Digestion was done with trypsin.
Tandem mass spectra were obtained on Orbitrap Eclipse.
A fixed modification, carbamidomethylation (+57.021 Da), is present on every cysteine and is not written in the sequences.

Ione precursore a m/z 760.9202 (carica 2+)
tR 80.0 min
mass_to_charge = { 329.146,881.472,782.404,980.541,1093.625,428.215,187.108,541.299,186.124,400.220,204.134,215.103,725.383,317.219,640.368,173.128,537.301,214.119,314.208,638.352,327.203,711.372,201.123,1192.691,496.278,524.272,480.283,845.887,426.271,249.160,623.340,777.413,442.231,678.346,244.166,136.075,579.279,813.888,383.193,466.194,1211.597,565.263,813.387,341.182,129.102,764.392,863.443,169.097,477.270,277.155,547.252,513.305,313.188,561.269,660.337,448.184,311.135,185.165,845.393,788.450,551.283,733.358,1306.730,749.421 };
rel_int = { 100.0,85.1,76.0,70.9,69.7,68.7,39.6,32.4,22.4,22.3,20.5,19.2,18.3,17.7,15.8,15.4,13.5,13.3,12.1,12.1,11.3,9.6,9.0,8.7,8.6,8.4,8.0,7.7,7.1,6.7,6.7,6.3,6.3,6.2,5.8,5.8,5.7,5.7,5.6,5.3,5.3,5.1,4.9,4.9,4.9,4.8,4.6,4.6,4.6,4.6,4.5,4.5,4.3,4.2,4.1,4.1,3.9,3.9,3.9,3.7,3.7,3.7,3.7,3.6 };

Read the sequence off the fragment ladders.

The precursor's neutral mass is 1519.826 Da, given m/z 760.9202 and charge 2+.

Starting from water plus a proton (19.018), the y series reads from the C-terminus:
y2 204.134: +185.116 = a gap that could be G + K
y3 317.219: +113.085 = L/I
y4 480.283: +163.064 = Y
y5 537.301: +57.018 = G
y6 638.352: +101.051 = T
y7 725.383: +87.031 = S
y8 782.404: +57.021 = G
y9 881.472: +99.068 = V
y10 980.541: +99.069 = V
y11 1093.625: +113.084 = L/I
y12 1192.691: +99.066 = V
y13 1306.730: +114.039 = N
Remainder from the last y ion to MH+: 214.10 = a gap that could be D + V

Starting from a proton (1.007), the b series reads from the N-terminus:
b2 215.103: +214.096 = a gap that could be D + V
b3 329.146: +114.043 = N
b4 428.215: +99.069 = V
b5 541.299: +113.084 = L/I
b6 640.368: +99.069 = V

Result: [214.096 Da]NVLVVGSTGYL[185.116 Da], incomplete where a mass is shown. L stands for leucine or isoleucine, which have the same mass.

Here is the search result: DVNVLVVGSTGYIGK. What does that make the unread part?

214.096 Da is DV, whose residues add up to 214.095.
185.116 Da is GK, whose residues add up to 185.116.
The peptide's calculated mass is 1519.825 Da.

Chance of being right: 99%
Fragment assignments: y1-H2O at 129.102, immonium Y at 136.075, y2-H2O at 186.124, a2 at 187.108, y2 at 204.134, int(VN) at 214.119, b2 at 215.103, int(YI-CO) at 249.160, int(YI) at 277.155, b3-H2O at 311.135, int(VNV) at 313.188, y3 at 317.219, int(NVL) at 327.203, b3 at 329.146, y8-NH3++ at 383.193, a4 at 400.220, int(VNVL) at 426.271, b4 at 428.215, y4 at 480.283, a5 at 513.305, b5-NH3 at 524.272, y5 at 537.301, b5 at 541.299, b6-NH3 at 623.340, y6 at 638.352, b6 at 640.368, y7 at 725.383, y8-H2O at 764.392, y8 at 782.404, y9 at 881.472, y10 at 980.541, y11 at 1093.625, y12 at 1192.691, y13 at 1306.730